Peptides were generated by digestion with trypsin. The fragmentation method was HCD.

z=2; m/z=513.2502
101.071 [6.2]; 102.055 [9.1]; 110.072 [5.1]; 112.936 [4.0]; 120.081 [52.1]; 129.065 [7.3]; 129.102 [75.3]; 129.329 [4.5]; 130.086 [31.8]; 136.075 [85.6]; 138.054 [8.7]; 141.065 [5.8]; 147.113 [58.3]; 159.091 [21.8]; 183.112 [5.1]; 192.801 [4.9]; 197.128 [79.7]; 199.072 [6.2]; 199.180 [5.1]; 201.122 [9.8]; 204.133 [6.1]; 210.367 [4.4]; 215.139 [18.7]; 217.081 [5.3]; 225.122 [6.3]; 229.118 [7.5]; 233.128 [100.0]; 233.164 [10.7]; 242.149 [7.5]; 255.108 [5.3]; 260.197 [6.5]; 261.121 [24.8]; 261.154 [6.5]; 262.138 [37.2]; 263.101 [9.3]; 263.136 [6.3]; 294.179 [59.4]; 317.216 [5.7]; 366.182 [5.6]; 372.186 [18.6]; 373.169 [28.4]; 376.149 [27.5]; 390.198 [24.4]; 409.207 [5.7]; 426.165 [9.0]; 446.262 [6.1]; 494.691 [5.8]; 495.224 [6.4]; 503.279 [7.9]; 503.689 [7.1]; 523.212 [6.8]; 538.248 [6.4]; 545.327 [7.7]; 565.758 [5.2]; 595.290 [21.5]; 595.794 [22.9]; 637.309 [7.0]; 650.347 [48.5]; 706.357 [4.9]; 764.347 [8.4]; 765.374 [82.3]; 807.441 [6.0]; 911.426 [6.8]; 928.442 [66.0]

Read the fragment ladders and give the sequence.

Charge 2+ and m/z 513.2502 put the neutral mass of the precursor at 1024.486 Da.

Start at 19.018 (water plus a proton) and follow the y series from the C-terminus:
y1 147.113: +128.095 = K
y2 262.138: +115.025 = D
y3 390.198: +128.060 = Q
y4 503.279: +113.081 = L/I
y5 650.347: +147.068 = F
y6 765.374: +115.027 = D
y7 928.442: +163.068 = Y
Subtracting the last y ion from MH+: 97.05 = P

Reading from the N-terminal end, the b series starts at a proton (1.007):
b2 261.121: +260.114 = perhaps L/I + M(+15.99), or P + Y (order unknown)
b3 376.149: +115.028 = D
b4 523.212: +147.063 = F
b6 764.347: +241.135 = perhaps L/I + Q (order unknown)
Delta mass, final b ion to full peptide (MH+ minus water): 243.14 = perhaps D + K, or R + S (order unknown)

The peptide comes out as PYDFIQDK, calculated mass 1024.487 Da. The steps do not tell L from I, so the letters chosen there are not shown by the ladders.

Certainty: 99%
Peaks accounted for:
101.07: imm Q
120.08: imm F
129.10: y1-H2O+
130.09: y1-NH3+
136.08: imm Y
147.11: y1+
233.13: a2+
242.15: int IQ
261.12: b2+
262.14: y2+
263.10: int DF
372.19: y3-H2O+
373.17: y3-NH3+
376.15: b3+
390.20: y3+
426.17: int YDF
495.22: a4+
503.28: y4+
523.21: b4+
650.35: y5+
764.35: b6+
765.37: y6+
911.43: y7-NH3+
928.44: y7+